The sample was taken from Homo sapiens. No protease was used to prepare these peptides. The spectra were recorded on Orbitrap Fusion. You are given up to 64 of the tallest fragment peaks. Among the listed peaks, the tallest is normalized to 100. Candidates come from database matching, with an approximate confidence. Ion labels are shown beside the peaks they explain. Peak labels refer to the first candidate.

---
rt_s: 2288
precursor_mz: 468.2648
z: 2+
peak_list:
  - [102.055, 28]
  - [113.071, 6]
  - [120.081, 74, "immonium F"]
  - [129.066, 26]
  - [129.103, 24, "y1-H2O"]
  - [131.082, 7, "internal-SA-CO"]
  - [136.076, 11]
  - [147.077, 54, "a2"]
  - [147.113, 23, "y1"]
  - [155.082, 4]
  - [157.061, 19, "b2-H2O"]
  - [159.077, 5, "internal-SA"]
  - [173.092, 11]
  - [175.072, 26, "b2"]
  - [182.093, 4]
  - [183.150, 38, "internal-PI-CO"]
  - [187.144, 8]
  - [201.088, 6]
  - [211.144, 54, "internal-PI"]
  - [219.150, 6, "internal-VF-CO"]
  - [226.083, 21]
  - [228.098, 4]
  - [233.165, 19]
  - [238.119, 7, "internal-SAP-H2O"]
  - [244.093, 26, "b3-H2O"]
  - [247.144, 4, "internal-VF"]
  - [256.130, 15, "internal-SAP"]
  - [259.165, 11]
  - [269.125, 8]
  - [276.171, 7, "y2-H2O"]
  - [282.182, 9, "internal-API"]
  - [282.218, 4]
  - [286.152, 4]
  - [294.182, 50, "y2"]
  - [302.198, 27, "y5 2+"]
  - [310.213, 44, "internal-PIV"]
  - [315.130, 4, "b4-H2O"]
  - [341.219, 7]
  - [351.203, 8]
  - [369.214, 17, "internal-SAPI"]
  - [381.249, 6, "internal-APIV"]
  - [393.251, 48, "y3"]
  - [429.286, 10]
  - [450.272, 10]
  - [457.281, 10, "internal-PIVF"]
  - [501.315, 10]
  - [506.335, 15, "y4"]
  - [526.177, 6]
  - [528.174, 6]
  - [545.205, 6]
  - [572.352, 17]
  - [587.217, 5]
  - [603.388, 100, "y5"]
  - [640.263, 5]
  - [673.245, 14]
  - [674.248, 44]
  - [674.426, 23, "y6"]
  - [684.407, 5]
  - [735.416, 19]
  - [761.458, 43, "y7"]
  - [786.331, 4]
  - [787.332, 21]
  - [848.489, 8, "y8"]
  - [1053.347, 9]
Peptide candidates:
#1 SSSAPIVFK (almost certain)
Mods: none
Theoretical neutral mass: 934.5124 Da
Explained intensity: 68%
Cleavages seen: 8 of 8
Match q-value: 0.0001
Protein match: Suppressor of cytokine signaling 6 (SOCS6, O14544)
Residues: 106-114
Order not shown by the fragments: none